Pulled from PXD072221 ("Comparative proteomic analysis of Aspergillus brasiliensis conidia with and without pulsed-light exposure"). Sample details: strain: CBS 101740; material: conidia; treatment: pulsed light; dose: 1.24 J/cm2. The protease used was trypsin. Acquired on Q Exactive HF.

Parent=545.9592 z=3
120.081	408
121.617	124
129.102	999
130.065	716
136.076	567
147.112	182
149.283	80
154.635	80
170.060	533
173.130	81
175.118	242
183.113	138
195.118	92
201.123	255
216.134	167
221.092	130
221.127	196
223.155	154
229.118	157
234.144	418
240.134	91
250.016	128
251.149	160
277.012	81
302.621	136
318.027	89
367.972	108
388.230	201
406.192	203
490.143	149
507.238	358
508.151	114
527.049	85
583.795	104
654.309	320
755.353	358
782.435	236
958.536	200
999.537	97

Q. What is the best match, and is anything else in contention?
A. IDIKPTNVTFTGDSK 0.99

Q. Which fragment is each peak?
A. 120.081 -> immonium F; 129.102 -> y1-H2O+; 147.112 -> y1+; 201.123 -> a2+; 216.134 -> y2-H2O+; 229.118 -> b2+; 234.144 -> y2+; 406.192 -> y4+; 507.238 -> y5+; 654.309 -> y6+; 755.353 -> y7+; 782.435 -> b7+

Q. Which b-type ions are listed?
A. b2 and b7.